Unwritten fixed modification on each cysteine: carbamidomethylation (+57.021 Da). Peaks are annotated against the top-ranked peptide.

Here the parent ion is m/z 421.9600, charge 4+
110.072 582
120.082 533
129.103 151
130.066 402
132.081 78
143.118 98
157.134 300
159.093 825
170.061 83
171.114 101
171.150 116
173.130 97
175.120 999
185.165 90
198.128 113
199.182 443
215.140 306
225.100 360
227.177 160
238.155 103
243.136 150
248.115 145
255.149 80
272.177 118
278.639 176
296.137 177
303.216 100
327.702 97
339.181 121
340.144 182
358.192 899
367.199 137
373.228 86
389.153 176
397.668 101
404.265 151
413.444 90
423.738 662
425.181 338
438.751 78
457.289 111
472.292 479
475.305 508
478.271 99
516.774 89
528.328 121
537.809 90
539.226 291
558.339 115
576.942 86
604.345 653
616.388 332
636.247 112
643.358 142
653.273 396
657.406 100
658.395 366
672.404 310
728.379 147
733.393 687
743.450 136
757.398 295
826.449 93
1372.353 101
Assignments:
175.120  y1 +R
303.216  y2 +K
404.265  y3 +T
475.305  y4 +A
238.155  y4^2
604.345  y5 +E
733.393  y6 +E
367.199  y6^2
423.738  y7^2 +I
516.774  y8^2 +W
225.100  b2 +HS
296.137  b3 +A
425.181  b4 +E
539.226  b5 +N
653.273  b6 +N
457.289  y4-H2O
358.192  y6-H2O^2
636.247  b6-NH3
215.140  internal IE-CO
243.136  internal IE
110.072  immonium H
159.093  immonium W
Potential peptides:
1) HSAENNWIEEATKR (confidence 99%)
Modified residues: none
Molecular formula: C71H109N23O25
Precursor mass error: +8.5 ppm
Share of listed intensity explained: 54%
Cleavages seen: 12 of 13

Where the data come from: Derived from Homo sapiens. The digest was prepared with trypsin. The experiment used HCD for fragmentation.